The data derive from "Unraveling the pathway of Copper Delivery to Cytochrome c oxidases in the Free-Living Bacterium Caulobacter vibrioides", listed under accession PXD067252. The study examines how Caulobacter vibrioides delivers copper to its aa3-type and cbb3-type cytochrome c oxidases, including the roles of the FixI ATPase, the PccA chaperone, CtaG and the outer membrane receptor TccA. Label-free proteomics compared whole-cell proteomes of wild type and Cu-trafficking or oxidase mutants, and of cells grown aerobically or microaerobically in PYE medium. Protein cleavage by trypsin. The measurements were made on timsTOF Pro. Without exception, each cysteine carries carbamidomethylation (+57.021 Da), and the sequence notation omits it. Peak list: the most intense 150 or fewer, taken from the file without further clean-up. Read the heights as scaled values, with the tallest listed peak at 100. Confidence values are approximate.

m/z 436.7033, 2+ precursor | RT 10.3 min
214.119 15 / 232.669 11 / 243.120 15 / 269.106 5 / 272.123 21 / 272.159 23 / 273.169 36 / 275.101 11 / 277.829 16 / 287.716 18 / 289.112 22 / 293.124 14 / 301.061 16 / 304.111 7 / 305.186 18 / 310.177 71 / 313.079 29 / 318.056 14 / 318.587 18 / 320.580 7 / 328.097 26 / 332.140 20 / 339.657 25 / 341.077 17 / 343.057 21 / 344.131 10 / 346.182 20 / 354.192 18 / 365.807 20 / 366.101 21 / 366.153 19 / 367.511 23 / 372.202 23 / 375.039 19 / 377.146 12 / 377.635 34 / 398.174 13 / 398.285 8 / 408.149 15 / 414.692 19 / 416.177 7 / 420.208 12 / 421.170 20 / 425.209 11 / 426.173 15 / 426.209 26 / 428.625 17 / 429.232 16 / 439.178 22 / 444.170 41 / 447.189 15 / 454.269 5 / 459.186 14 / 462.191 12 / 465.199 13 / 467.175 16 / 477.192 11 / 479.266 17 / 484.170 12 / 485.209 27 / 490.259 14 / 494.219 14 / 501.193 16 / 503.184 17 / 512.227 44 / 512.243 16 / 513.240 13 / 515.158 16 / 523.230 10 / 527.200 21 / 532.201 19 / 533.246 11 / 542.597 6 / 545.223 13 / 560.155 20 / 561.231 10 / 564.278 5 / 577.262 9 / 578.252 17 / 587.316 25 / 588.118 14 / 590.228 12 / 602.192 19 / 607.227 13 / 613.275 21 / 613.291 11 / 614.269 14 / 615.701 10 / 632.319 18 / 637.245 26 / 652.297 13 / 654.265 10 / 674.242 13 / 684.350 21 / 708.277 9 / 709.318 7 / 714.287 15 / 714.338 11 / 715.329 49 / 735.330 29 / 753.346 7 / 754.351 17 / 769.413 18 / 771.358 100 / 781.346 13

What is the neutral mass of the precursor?
Mass (neutral) 871.392 Da, computed as (m/z − 1.00728) × 2.

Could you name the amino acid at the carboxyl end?
K, that is, lysine.

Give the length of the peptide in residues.
Residues: 8.

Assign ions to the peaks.
310.177 (y2 +YK) | 425.209 (y3 +D) | 512.227 (y4 +S) | 613.275 (y5 +T) | 714.338 (y6 +T) | 771.358 (y7 +G) | 494.219 (y4-H2O) | 753.346 (y7-H2O) | 545.223 (b6-H2O) | 708.277 (b7-H2O)

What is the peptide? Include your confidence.
TGTTSDYK (0.99)

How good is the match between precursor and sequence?
Error in ppm: -0.3 (calculated m/z 436.7034).